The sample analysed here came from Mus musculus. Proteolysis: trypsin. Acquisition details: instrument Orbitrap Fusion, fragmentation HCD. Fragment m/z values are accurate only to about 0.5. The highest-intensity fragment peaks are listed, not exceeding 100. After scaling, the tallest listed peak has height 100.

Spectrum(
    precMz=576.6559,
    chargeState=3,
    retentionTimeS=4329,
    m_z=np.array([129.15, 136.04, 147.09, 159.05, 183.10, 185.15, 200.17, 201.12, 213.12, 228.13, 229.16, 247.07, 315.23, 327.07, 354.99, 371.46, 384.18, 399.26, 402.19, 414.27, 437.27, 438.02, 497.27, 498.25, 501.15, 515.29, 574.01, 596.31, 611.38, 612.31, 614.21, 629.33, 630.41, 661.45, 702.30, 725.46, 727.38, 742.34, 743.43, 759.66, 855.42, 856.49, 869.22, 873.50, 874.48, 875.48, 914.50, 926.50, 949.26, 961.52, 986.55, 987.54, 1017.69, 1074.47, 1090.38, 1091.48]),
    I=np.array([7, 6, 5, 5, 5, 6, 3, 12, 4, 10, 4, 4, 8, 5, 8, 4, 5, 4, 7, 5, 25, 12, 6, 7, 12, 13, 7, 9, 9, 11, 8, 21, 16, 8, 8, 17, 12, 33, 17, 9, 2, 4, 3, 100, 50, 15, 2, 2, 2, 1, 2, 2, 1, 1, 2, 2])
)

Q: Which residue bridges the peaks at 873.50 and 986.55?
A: Subtraction gives 113.05, which matches the residue mass of leucine or isoleucine (L/I) (113.08).

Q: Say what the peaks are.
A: 873.50 = y8 | 874.48 = y8 isotope | 742.34 = b7 | 437.27 = y8 2+ | 629.33 = b6 | 743.43 = b7 isotope | 725.46 = b7-NH3 | 515.29 = b5 | 612.31 = b6-NH3 | 228.13 = b2 | 611.38 = b6-H2O | 661.45 = y6 | 315.23 = b3 | 129.15 = y1-H2O | 402.19 = b4 | 498.25 = b5-NH3 | 497.27 = b5-H2O | 384.18 = b4-H2O | 147.09 = y1 | 856.49 = y8-NH3 | 200.17 = a2 | 986.55 = y9

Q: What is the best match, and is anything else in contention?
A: VQSSLNLIPDNSSLLK, confident, 99%

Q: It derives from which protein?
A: NFATC2-interacting protein (Nfatc2ip, O09130), residues 121 to 136.